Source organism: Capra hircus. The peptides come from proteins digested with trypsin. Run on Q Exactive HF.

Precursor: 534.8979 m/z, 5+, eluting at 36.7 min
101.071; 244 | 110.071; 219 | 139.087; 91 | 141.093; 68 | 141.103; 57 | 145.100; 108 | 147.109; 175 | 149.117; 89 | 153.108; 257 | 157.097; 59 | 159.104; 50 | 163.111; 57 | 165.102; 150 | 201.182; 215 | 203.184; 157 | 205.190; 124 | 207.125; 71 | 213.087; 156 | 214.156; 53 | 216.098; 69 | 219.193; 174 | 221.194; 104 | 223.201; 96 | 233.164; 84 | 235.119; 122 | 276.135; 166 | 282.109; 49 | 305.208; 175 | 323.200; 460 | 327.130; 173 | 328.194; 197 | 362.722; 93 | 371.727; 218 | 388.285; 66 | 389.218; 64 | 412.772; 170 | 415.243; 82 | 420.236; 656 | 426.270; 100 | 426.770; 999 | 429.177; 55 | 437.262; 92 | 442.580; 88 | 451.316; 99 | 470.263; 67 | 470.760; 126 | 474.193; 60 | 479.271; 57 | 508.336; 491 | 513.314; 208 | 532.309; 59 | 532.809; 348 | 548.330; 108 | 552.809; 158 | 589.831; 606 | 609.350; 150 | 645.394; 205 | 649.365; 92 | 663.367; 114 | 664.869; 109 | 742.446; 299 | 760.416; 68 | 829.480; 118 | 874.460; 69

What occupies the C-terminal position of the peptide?
K, lysine.

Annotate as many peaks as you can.
451.316 [y1], 508.336 [y2], 645.394 [y3], 323.200 [y3²⁺], 742.446 [y4], 371.727 [y4²⁺], 829.480 [y5], 415.243 [y5²⁺], 479.271 [y6²⁺], 552.809 [y7²⁺], 609.350 [y8²⁺], 420.236 [b1], 426.770 [b2²⁺], 532.809 [b4²⁺], 589.831 [b5²⁺], 663.367 [b6²⁺], 470.263 [y6-H2O²⁺], 470.760 [y6-NH3²⁺], 664.869 [y9-NH3²⁺], 213.087 [int(PD)], 216.098 [int(QS)], 235.119 [int(PH)], 276.135 [int(FQ)], 327.130 [int(PDN)], 389.218 [int(FQL)], 474.193 [int(PDNF)], 101.071 [immonium Q], 110.071 [immonium H], 305.208 [whole tag]

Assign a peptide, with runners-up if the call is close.
* [iTRAQ8plex]-DK[iTRAQ8plex]PDNFQLFQSPHGK[iTRAQ8plex]: 0.99

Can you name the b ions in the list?
b1, b2, b4, b5 and b6.